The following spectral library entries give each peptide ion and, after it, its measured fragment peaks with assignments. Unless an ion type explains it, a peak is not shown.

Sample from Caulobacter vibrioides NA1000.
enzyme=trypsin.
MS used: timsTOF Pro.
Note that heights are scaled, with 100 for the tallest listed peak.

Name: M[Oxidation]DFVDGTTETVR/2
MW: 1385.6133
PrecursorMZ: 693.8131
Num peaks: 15
263.069 22 b2
346.139 15 b3-CH4SO
410.138 75 b3
504.275 14 y4
560.231 13 b5-CH4SO
605.317 17 y5
624.233 16 b5
684.796 18 precursor-H2O++
706.372 10 y6
763.380 29 y7
860.419 15 y8-H2O
878.416 100 y8
977.479 63 y9
1124.566 12 y10
1239.587 8 y11
Confidence in the match: 99%

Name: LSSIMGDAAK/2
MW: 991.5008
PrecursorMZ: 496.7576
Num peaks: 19
244.090 1 int GDA
270.144 10 b3-H2O
288.155 3 b3
289.185 9 y3
304.096 4 int MGD
315.130 3 int GDAA
373.243 3 a4
375.134 2 int MGDA
383.229 4 b4-H2O
401.239 2 b4
404.212 5 y4
461.234 39 y5
592.274 100 y6
705.358 32 y7
757.353 3 b8-H2O
774.376 11 y8-H2O
792.390 89 y8
861.412 11 y9-H2O
879.422 73 y9
Confidence in the match: 99%

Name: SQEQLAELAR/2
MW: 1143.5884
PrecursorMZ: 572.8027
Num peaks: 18
280.165 5 y5++
327.129 5 b3-H2O
328.110 5 b3-NH3
345.143 8 b3
359.239 9 y3
455.186 4 b4-H2O
456.170 15 b4-NH3
473.199 5 b4
488.280 25 y4
559.320 78 y5
586.282 6 b5
672.403 73 y6
783.431 10 y7-NH3
800.463 70 y7
911.500 7 y8-H2O
912.475 4 y8-NH3
929.504 100 y8
1039.554 21 y9-H2O
Confidence in the match: 99%

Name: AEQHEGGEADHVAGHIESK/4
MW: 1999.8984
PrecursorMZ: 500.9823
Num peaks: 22
234.145 14 y2
266.126 13 int QH
335.682 16 y6++
363.188 14 y3
365.191 22 int HVAG
371.198 11 y7++
395.166 23 int EQH
420.732 20 y8++
466.202 15 b4
476.267 24 y4
538.272 23 y10-NH3++
638.292 34 y12-NH3++
670.360 19 y6
741.389 65 y7
768.355 15 y15++
838.325 21 b8
840.461 25 y8
977.508 29 y9
1163.593 33 y11
1672.759 46 y16
1782.808 100 y17-H2O
1800.822 37 y17
Confidence in the match: 99%